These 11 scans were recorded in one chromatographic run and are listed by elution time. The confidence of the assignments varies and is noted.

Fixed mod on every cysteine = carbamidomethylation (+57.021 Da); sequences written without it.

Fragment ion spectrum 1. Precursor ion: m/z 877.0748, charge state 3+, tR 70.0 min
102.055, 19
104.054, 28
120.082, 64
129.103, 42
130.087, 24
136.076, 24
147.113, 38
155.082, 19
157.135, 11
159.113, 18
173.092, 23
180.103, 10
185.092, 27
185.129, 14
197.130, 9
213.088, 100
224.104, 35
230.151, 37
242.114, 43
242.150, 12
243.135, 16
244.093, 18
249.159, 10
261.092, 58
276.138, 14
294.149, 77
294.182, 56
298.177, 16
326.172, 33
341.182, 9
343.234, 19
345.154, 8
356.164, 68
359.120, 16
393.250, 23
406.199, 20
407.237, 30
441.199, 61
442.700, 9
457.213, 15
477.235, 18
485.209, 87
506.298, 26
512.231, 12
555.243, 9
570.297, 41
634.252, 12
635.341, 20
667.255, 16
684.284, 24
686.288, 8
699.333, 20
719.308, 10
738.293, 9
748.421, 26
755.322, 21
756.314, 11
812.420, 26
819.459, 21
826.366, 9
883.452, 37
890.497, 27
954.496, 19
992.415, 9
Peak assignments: 147.113 y1 +K, 294.149 y2 +M[+15.9949], 407.237 y3 +I, 570.297 y4 +Y, 699.333 y5 +E, 812.420 y6 +L, 883.452 y7 +A, 954.496 y8 +A, 173.092 b2 +AT, 992.415 b11, 129.103 y1-H2O, 130.087 y1-NH3, 230.151 y2-CH4SO, 276.138 y2-H2O, 343.234 y3-CH4SO, 506.298 y4-CH4SO, 635.341 y5-CH4SO, 748.421 y6-CH4SO, 819.459 y7-CH4SO, 890.497 y8-CH4SO, 155.082 b2-H2O, 242.114 b3-H2O, 341.182 b4-H2O, 756.314 b9-H2O, 244.093 internal EGG, 326.172 internal PDI, 359.120 internal DNE, 406.199 internal LEY, 441.199 internal PDID, 477.235 internal ALEY, 555.243 internal PDIDN, 684.284 internal PDIDNE, 102.055 immonium E, 104.054 immonium M, 120.082 immonium F, 136.076 immonium Y
Possible identities:
1. ATSVGDEGGFAPDIDNEAALEYIM[+15.9949]K (confidence 0.90)
Chemical formula: C113H173N27O43S; Theoretical neutral mass: 2628.1901 Da; Error: +4.7 ppm; Share of listed intensity explained: 59%; Protein match: Enolase (eno, A0AA87NK67)

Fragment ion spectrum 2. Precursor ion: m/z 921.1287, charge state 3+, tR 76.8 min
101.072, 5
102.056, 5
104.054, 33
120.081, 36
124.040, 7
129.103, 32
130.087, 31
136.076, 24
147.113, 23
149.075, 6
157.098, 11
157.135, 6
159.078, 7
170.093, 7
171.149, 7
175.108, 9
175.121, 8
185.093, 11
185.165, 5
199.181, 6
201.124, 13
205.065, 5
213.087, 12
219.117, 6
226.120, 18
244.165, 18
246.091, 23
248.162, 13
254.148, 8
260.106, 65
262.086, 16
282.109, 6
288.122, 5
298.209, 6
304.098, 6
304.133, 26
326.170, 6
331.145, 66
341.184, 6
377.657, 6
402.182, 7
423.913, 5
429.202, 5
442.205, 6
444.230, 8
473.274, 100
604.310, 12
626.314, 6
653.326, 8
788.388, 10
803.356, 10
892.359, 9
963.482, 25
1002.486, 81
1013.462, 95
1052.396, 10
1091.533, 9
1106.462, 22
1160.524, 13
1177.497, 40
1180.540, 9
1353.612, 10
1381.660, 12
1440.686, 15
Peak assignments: 147.113 y1 +K, 248.162 y2 +T, 473.274 y4 +PQ, 604.310 y5 +M, 1002.486 y9, 246.091 b2 +NM, 1106.462 b11, 1177.497 b12 +A, 129.103 y1-H2O, 130.087 y1-NH3, 442.205 b4-H2O, 101.072 immonium Q, 104.054 immonium M
Possible identities:
1. NMITGAAQM[+15.9949]DGAILVVSAPDSVMPQTK (confidence 0.65)
2. NM[+15.9949]ITGAAQMDGAILVVSAPDSVMPQTK (confidence 0.25)
These differ only in where the modification sits.
Protein match: Elongation factor Tu (tuf, A0AA87NW34)

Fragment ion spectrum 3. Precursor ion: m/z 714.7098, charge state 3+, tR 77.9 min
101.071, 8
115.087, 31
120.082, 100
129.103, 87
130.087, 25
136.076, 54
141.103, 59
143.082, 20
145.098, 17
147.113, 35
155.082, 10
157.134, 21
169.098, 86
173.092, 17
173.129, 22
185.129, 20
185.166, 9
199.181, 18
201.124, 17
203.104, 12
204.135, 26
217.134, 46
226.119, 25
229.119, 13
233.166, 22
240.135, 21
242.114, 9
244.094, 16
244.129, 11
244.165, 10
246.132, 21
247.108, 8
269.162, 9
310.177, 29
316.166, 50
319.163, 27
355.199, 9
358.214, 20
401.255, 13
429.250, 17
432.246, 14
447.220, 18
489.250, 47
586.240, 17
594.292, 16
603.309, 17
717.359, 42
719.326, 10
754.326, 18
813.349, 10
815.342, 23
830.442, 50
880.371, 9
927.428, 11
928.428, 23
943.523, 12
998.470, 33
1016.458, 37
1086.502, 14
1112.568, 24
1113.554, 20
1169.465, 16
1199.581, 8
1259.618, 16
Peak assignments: 147.113 y1 +K, 319.163 y3 +GD, 432.246 y4 +L, 603.309 y6 +GN, 717.359 y7 +N, 830.442 y8 +I, 943.523 y9 +I, 244.094 b2 +EN, 1086.502 b11, 1199.581 b12 +L, 129.103 y1-H2O, 130.087 y1-NH3, 244.129 y2-H2O, 586.240 b6-NH3
Possible identities:
1. ENSGSKEPSVALIINGNLGDK (confidence 0.90)
Chemical formula: C90H152N26O34; Theoretical neutral mass: 2141.0964 Da; Error: +5.2 ppm; Share of listed intensity explained: 24%; Protein match: ABC transporter substrate-binding protein PnrA-like domain-containing protein (HMPREF9195_01189, A0AA87NRV4)

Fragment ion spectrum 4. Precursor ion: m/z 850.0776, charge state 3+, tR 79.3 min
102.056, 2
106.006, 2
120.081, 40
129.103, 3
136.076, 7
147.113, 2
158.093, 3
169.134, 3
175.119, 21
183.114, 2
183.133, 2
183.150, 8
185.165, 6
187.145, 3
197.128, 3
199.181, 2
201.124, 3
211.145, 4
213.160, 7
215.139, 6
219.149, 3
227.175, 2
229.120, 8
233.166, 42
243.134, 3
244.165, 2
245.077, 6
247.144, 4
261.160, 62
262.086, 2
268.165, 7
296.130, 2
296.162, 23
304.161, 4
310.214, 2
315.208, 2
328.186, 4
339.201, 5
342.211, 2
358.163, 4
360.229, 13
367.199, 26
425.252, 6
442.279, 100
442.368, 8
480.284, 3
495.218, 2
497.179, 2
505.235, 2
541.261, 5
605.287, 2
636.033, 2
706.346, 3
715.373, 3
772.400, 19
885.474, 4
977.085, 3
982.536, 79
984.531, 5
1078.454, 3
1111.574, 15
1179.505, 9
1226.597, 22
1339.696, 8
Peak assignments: 175.119 y1 +R, 304.161 y2 +E, 605.287 y5 +TAE, 706.346 y6 +T, 1078.454 y9 +NEE, 1179.505 y10 +T, 296.162 b3 +[-17.0265]-QAL, 367.199 b4 +A, 480.284 b5 +L, 158.093 y1-NH3, 268.165 a3, 339.201 a4, 102.056 immonium E
Possible identities:
1. [-17.0265]-QALALLTISDNM[+15.9949]VTNEETTAEER (confidence 0.90)
Chemical formula: C105H174N28O43S; Theoretical neutral mass: 2547.2010 Da; Error: +3.9 ppm; Share of listed intensity explained: 17%; Protein match: Uridine phosphorylase (HMPREF9195_00019, A0AA87NT45)
Probable second peptide in the scan: LFVLDEPLGGTDPVAR (2+), giving 261.160 b2, 360.229 b3, 442.279 y4, 715.373 y7, 772.400 y8, 982.536 y10, 1111.574 y11, 1226.597 y12, 1339.696 y13

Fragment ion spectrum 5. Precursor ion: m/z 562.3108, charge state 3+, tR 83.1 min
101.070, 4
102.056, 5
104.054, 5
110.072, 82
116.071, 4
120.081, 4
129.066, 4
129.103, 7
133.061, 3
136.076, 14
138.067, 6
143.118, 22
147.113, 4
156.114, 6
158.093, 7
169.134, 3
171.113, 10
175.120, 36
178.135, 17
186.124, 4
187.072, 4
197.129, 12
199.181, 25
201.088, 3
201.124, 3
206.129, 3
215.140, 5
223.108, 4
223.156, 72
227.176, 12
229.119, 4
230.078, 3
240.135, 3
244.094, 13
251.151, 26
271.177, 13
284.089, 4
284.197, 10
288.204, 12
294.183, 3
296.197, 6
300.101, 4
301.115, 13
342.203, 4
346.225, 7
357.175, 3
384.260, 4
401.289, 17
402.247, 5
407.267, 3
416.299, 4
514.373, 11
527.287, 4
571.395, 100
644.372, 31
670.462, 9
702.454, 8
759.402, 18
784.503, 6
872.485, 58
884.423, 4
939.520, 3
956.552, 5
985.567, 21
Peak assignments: 175.120 y1 +R, 288.204 y2 +L, 401.289 y3 +L, 514.373 y4 +L, 571.395 y5 +G, 670.462 y6 +V, 784.503 y7 +N, 956.552 y9 +GD, 227.176 b2 +LL, 342.203 b3 +D, 527.287 b5 +QG, 158.093 y1-NH3, 271.177 y2-NH3, 384.260 y3-NH3, 939.520 y9-NH3, 199.181 a2, 244.094 internal AGD, 284.197 internal GLL, 301.115 internal DQG, 357.175 internal LDQ, 101.070 immonium Q, 104.054 immonium M
Possible identities:
1. LLDQGMAGDNVGLLLR (confidence 0.99)
Chemical formula: C72H125N21O23S; Theoretical neutral mass: 1683.8978 Da; Error: +7.6 ppm; Share of listed intensity explained: 38%; Protein match: Elongation factor Tu (tuf, A0AA87NW34)
Probable second peptide in the scan: HIIDIENIR (2+), giving 251.151 b2, 402.247 y3, 644.372 y5, 759.402 y6, 872.485 y7, 985.567 y8

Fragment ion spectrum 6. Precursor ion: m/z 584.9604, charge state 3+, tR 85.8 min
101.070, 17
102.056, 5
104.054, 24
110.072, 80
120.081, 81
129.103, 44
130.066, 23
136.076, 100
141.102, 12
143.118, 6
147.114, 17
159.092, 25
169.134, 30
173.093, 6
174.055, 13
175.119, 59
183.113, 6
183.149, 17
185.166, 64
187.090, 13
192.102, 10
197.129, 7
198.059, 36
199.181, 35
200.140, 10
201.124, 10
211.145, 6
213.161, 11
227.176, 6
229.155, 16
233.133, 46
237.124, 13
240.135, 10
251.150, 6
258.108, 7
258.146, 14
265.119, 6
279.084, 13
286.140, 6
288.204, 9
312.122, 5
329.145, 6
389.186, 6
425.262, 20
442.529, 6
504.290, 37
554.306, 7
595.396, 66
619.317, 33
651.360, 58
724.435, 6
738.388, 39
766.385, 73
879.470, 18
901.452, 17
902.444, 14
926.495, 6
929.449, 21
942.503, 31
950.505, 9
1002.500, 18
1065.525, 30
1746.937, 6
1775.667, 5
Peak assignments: 175.119 y1 +R, 504.290 y4 +NSK, 619.317 y5 +D, 766.385 y6 +F, 879.470 y7 +L, 950.505 y8 +A, 1065.525 y9 +D, 389.186 b3 +M[+15.9949]LQ, 197.129 b2-CH4SO, 233.133 a2, 286.140 internal AVD, 329.145 internal QEA, 101.070 immonium Q, 102.056 immonium E, 104.054 immonium M, 120.081 immonium F
Possible identities:
1. M[+15.9949]LQEAVDALFDNSKR (confidence 0.99)
Chemical formula: C74H121N21O26S; Theoretical neutral mass: 1751.8512 Da; Error: +4.6 ppm; Share of listed intensity explained: 31%
Probable second peptide in the scan: M[+15.9949]MIDGWTYSPEHLR (3+), giving 279.084 b2, 288.204 y2, 425.262 y3, 554.306 y4, 651.360 y5, 738.388 y6, 901.452 y7, 1002.500 y8

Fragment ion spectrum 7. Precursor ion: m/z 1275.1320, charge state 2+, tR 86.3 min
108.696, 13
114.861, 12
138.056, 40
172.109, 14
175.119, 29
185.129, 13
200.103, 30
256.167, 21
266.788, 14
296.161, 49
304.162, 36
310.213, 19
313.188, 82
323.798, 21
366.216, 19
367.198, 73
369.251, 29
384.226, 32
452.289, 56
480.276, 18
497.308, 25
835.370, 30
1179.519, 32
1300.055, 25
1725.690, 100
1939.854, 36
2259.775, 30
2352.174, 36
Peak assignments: 175.119 y1 +R, 304.162 y2 +E, 835.370 y7, 1179.519 y10 +TNE, 1939.854 y17, 200.103 b2 +QA, 313.188 b3 +L, 384.226 b4 +A, 497.308 b5 +L, 296.161 b3-NH3, 366.216 b4-H2O, 367.198 b4-NH3, 480.276 b5-NH3, 172.109 a2, 185.129 internal AL, 256.167 internal ALA, 369.251 internal ALAL
Possible identities:
1. QALALLTISDNMVTNEETTAEER (confidence 0.90)
Chemical formula: C105H177N29O42S; Theoretical neutral mass: 2548.2327 Da; Error: +6.6 ppm; Share of listed intensity explained: 61%; Protein match: Uridine phosphorylase (HMPREF9195_00019, A0AA87NT45)

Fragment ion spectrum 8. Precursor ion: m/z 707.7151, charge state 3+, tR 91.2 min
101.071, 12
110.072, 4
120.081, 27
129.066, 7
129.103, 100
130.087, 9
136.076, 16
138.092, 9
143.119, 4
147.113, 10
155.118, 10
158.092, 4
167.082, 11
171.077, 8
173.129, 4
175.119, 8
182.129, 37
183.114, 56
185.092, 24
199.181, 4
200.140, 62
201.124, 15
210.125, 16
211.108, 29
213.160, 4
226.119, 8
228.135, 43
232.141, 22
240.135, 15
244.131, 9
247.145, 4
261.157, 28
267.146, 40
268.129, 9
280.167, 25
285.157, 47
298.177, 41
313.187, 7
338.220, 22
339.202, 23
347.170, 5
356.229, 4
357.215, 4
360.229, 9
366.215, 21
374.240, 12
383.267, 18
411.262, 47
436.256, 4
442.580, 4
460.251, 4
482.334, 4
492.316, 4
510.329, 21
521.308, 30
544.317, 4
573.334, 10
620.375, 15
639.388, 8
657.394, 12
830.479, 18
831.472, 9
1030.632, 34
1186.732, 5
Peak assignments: 175.119 y1 +R, 232.141 y2 +G, 347.170 y3 +D, 460.251 y4 +I, 573.334 y5 +L, 830.479 y8 +GSI, 544.317 y11(2+) +SGI, 244.131 b2 +KD, 158.092 y1-NH3, 226.119 b2-H2O, 171.077 b3-H2O(2+), 136.076 immonium Y
Possible identities:
1. KDDYLINATSGIGSILIDGR (confidence 0.90)
Chemical formula: C92H153N25O32; Theoretical neutral mass: 2120.1113 Da; Error: +5.7 ppm; Share of listed intensity explained: 10%; Protein match: DUF4097 domain-containing protein (HMPREF9195_00903, A0AA87NQZ9)
Probable second peptide in the scan: QVGVPSIIVFLNK (2+), giving 147.113 y1, 228.135 b2, 261.157 y2, 285.157 b3, 374.240 y3, 521.308 y4, 620.375 y5, 1030.632 y9

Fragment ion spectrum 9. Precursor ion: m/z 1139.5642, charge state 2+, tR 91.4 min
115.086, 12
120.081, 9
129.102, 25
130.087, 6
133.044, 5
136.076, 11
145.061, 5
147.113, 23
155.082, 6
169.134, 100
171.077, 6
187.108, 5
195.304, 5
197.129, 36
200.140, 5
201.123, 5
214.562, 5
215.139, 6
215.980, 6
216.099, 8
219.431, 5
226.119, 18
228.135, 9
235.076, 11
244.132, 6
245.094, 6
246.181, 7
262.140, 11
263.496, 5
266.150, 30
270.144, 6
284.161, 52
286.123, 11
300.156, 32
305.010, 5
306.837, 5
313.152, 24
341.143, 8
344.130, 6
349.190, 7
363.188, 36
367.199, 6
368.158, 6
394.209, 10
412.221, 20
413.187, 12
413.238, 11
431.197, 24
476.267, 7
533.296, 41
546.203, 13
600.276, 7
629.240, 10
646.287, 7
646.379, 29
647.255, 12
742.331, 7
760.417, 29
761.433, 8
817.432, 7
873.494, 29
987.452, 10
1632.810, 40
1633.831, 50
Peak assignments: 147.113 y1 +K, 262.140 y2 +D, 363.188 y3 +T, 476.267 y4 +L, 533.296 y5 +G, 646.379 y6 +L, 760.417 y7 +N, 145.061 b2 +SG, 216.099 b3 +A, 313.152 b4 +P, 412.221 b5 +V, 646.287 b7 +SM[+15.9949], 129.102 y1-H2O, 130.087 y1-NH3, 244.132 y2-H2O, 394.209 b5-H2O, 226.119 internal GAP, 266.150 internal PVS-H2O, 284.161 internal PVS, 286.123 internal PGM, 431.197 internal PVSM[+15.9949], 546.203 internal PGMME, 647.255 internal PGMMET
Possible identities:
1. SGAPVSM[+15.9949]PGMMETILNLGLTDK (confidence 0.99)
Chemical formula: C96H164N24O33S3; Theoretical neutral mass: 2277.1055 Da; Error: +3.7 ppm; Share of listed intensity explained: 46%; Protein match: Pyruvate, phosphate dikinase (HMPREF9195_01459, A0AA87NQM2)

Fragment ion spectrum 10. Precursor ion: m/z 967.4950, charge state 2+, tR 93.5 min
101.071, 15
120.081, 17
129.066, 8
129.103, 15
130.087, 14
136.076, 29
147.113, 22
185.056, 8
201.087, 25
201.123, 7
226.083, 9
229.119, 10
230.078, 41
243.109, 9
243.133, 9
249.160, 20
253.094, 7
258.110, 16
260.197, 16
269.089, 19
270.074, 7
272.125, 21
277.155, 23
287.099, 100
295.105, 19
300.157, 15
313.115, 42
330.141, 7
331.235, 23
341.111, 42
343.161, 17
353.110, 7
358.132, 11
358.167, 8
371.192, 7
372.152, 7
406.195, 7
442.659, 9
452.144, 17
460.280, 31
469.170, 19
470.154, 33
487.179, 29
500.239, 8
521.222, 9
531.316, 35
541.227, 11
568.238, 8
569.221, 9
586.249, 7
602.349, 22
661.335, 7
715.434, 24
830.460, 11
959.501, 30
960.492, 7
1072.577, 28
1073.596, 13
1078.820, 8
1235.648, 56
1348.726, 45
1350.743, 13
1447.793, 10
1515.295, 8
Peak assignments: 147.113 y1 +K, 260.197 y2 +I, 331.235 y3 +A, 460.280 y4 +E, 531.316 y5 +A, 602.349 y6 +A, 715.434 y7 +L, 830.460 y8 +D, 959.501 y9 +E, 1072.577 y10 +L, 1235.648 y11 +Y, 1348.726 y12 +L, 1447.793 y13 +V, 230.078 b2 +DN, 287.099 b3 +G, 358.132 b4 +A, 487.179 b5 +E, 586.249 b6 +V, 129.103 y1-H2O, 130.087 y1-NH3, 269.089 b3-H2O, 270.074 b3-NH3, 341.111 b4-NH3, 469.170 b5-H2O, 470.154 b5-NH3, 568.238 b6-H2O, 569.221 b6-NH3, 330.141 a4, 101.071 internal GA-CO, 129.066 internal GA, 201.087 internal AE, 201.123 internal EV-CO, 229.119 internal EV, 243.109 internal NGA, 243.133 internal LE, 249.160 internal LY-CO, 258.110 internal GAE, 272.125 internal AAE, 277.155 internal LY, 300.157 internal AEV, 343.161 internal AAEA, 371.192 internal DLAA, 372.152 internal NGAE, 406.195 internal YLE, 521.222 internal YLED, 136.076 immonium Y
Possible identities:
1. DNGAEVLYLEDLAAEAIK (confidence 0.99)
Chemical formula: C85H136N20O31; Theoretical neutral mass: 1932.9680 Da; Error: +3.8 ppm; Share of listed intensity explained: 82%; Protein match: Arginine deiminase (arcA, A0AA87TEY8)

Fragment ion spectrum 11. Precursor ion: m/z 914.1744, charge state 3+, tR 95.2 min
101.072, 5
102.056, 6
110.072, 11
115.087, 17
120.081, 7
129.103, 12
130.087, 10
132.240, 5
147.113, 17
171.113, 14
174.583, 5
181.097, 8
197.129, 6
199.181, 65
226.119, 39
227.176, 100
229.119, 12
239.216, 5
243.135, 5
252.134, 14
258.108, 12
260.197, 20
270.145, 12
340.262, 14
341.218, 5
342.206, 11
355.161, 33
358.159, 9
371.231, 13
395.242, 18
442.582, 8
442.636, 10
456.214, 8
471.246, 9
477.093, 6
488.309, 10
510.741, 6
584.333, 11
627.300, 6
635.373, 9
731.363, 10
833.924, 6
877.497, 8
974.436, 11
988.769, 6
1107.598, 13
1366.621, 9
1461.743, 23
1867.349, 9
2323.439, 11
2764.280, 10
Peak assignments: 147.113 y1 +K, 260.197 y2 +L, 488.309 y4 +VE, 635.373 y5 +F, 877.497 y7 +EL, 1107.598 y9 +TE, 1461.743 y12 +PQE, 731.363 y12(2+), 227.176 b2 +IL, 340.262 b3 +I, 129.103 y1-H2O, 130.087 y1-NH3, 371.231 y3-H2O, 199.181 a2, 171.113 internal AV, 226.119 internal PQ, 229.119 internal LD, 243.135 internal EL, 252.134 internal PTA-H2O, 258.108 internal QE, 270.145 internal PTA, 342.206 internal ILD, 355.161 internal PQE, 358.159 internal LDE, 471.246 internal ILDE, 101.072 immonium Q, 102.056 immonium E, 120.081 immonium F
Possible identities:
1. ILILDEPTAVLTPQETEELFVELK (confidence 0.90)
Chemical formula: C126H206N26O41; Theoretical neutral mass: 2739.4834 Da; Error: +6.6 ppm; Share of listed intensity explained: 72%; Protein match: ABC transporter domain-containing protein (HMPREF9195_01190, A0AA87NQN7)

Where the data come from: Sample details: organism: Treponema sp. T19; material: cell pellet. The protease here was trypsin. Instrument used: Q Exactive.